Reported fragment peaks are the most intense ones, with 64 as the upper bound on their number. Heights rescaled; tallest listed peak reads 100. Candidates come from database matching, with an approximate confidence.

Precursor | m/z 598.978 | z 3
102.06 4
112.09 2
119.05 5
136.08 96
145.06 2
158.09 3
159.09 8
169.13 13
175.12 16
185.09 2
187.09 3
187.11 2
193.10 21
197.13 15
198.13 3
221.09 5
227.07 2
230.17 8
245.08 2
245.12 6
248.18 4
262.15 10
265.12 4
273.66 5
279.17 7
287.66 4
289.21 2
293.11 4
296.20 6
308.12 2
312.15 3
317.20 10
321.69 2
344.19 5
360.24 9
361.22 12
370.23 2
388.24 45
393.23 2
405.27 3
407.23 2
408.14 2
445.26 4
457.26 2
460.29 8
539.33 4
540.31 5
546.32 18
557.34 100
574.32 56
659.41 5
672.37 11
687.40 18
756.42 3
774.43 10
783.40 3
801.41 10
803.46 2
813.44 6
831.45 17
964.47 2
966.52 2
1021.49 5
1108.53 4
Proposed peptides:
  (tmt)-SAWLSGYEDPVVSR	firm
Mods: a TMT 6/10/11-plex tag on the N-terminus | Molecular formula: C78[13C]4H124N19[15N]O25 | Calculated mass: 1793.9151 Da | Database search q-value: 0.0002 | From protein: Prolyl 4-hydroxylase subunit alpha-1 (P4ha1, Q60715) | Taxon: Mus musculus | Observed mass: 1793.912 Da
Matched peaks: 102.06 [immonium E], 112.09 [immonium R-NH3], 136.08 [immonium Y], 145.06 [int(SG)], 158.09 [y1-NH3], 159.09 [immonium W], 169.13 [int(PV-CO)], 175.12 [y1], 187.11 [int(VS)], 193.10 [int(GY-CO)], 197.13 [int(PV)], 221.09 [int(GY)], 227.07 [int(ED-H2O)], 230.17 [intact tag], 245.08 [int(ED)], 245.12 [y2-NH3], 262.15 [y2], 265.12 [int(YE-CO)], 279.17 [y5++], 289.21 [a1], 293.11 [int(YE)], 296.20 [int(PVV)], 308.12 [int(SGY)], 312.15 [int(DPV)], 317.20 [b1], 344.19 [y3-NH3], 360.24 [a2], 361.22 [y3], 370.23 [b2-H2O], 388.24 [b2], 408.14 [int(YED)], 460.29 [y4], 539.33 [y5-H2O], 540.31 [y5-NH3], 546.32 [a3], 557.34 [y5], 574.32 [b3], 659.41 [a4], 672.37 [y6], 687.40 [b4], 756.42 [b5-H2O], 774.43 [b5], 783.40 [y7-H2O], 801.41 [y7], 803.46 [a6], 813.44 [b6-H2O], 831.45 [b6], 964.47 [y8], 1021.49 [y9], 1108.53 [y10]

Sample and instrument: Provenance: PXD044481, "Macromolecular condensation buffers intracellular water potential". The specimen is from Mus musculus. Lysis in urea, Lys-C/trypsin digestion, TMT10plex labelling, pooled, basic pH reverse-phase fractionation into 18 fractions, nanoLC-MS/MS on Q Exactive Plus, data-dependent acquisition. Experimental condition: material: primary lung fibroblasts; tmt channels: control, hypoosmotic, hyperosmotic, low temperature, high temperature (duplicates) mixed in one run. The protein sample was treated with trypsin for digestion. Ions fragmented via HCD.